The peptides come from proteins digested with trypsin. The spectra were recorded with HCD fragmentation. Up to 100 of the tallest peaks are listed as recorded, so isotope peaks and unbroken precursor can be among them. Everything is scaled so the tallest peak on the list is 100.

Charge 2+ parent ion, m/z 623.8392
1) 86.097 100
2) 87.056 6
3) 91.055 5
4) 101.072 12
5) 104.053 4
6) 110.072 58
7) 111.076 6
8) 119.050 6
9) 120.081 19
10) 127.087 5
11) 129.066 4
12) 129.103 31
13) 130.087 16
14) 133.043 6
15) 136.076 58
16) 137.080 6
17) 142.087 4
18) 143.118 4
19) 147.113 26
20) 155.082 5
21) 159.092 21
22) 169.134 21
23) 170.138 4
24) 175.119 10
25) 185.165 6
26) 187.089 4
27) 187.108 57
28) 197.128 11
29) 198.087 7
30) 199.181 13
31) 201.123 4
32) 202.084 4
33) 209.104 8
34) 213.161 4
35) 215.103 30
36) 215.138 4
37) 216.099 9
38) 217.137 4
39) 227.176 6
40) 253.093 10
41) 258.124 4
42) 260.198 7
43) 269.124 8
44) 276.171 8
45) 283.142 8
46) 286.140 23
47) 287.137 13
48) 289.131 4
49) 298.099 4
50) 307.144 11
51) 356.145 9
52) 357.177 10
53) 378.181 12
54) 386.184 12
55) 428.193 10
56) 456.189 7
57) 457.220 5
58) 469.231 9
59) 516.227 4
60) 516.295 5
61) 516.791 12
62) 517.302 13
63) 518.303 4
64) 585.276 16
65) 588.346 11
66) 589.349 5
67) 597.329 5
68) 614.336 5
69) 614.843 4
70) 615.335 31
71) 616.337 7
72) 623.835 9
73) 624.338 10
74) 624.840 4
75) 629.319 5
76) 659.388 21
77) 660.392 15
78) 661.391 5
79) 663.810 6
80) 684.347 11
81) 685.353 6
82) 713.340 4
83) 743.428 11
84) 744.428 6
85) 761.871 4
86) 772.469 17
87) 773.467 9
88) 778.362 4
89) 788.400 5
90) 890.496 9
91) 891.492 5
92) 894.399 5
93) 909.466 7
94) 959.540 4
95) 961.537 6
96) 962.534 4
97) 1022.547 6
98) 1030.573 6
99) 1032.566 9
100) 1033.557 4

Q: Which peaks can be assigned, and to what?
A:
ion	m/z
L/I immonium	86.097
a2	187.108
y1-H2O	129.103
y5	615.335
b2	215.103
y1	147.113
b3	286.140
F immonium	120.081
y1-NH3	130.087
y9++	516.791
y6	743.428
precursor++ isotope	624.338
b4	357.177
internal PEE	356.145
y9	1032.566
precursor++	623.835
y7	890.496
internal PEEL	469.231
y2	260.198
y5 isotope	616.337
y6 isotope	744.428
y8	961.537
b6-H2O	614.336
y7 isotope	891.492
y5-H2O	597.329
precursor++ 2nd isotope	624.840
y8 isotope	962.534

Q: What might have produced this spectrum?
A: DVAAFKPEELK, very high

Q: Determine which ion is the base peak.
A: That peak, m/z 86.097, is L/I immonium: the immonium ion of leucine or isoleucine.

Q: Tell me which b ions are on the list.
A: b2, b3 and b4.

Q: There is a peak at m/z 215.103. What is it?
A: At m/z 215.103 the ion is b2, which denotes the first 2 residues (DV), charge 1+.